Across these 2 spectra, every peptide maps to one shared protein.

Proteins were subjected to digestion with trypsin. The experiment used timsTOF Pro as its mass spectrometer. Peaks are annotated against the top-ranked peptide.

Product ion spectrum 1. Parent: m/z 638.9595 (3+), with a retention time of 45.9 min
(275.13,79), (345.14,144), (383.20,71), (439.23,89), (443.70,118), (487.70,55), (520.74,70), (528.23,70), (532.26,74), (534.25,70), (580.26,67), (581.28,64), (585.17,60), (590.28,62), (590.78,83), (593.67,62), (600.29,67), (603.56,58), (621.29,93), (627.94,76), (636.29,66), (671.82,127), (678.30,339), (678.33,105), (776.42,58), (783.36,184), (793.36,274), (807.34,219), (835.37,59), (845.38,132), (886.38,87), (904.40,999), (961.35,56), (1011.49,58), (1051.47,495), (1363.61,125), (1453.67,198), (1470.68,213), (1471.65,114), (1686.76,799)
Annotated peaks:
534.25	y4
621.29	y5
678.30	y6
807.34	y7
904.40	y8
1051.47	y9
590.28	y10^2+
671.82	y11^2+
1470.68	y12
793.36	y13^2+
1686.76	y14
1011.49	b8
886.38	y8-H2O
443.70	y8-H2O^2+
581.28	y10-H2O^2+
1453.67	y12-NH3
835.37	y14-NH3^2+
1363.61	b12-H2O
345.14	int. TDQ
439.23	int. YKF
590.78	y10^2+ M+1
Candidate: DITDQYKFPEGSTEER, 0.99

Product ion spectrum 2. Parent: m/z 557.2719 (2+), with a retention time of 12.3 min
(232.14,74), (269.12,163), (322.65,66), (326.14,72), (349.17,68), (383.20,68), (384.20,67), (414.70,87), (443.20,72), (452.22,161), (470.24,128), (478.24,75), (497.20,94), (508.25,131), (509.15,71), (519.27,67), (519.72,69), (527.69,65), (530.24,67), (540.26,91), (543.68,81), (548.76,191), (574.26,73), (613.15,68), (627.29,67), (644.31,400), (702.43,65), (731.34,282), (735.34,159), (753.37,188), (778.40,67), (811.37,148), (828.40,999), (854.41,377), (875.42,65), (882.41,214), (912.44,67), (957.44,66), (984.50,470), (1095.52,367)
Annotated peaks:
232.14	y2
644.31	y5
731.34	y6
828.40	y7
414.70	y7^2+
984.50	y8
383.20	b3
470.24	b4
753.37	b6
882.41	b7
530.24	y4-NH3
627.29	y5-NH3
811.37	y7-NH3
269.12	b2-NH3
452.22	b4-H2O
854.41	a7
548.76	precursor-NH3^2+
Candidate: ERPSPWEGR, 0.99

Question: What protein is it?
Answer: protein-glutamine gamma-glutamyltransferase (f13a1b, A0A8D0D3Z2, Sander lucioperca).

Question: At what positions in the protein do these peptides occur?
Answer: ERPSPWEGR (144-152), DITDQYKFPEGSTEER (495-510).

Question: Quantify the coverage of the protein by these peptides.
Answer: covered=25; length=742 residues; coverage=3%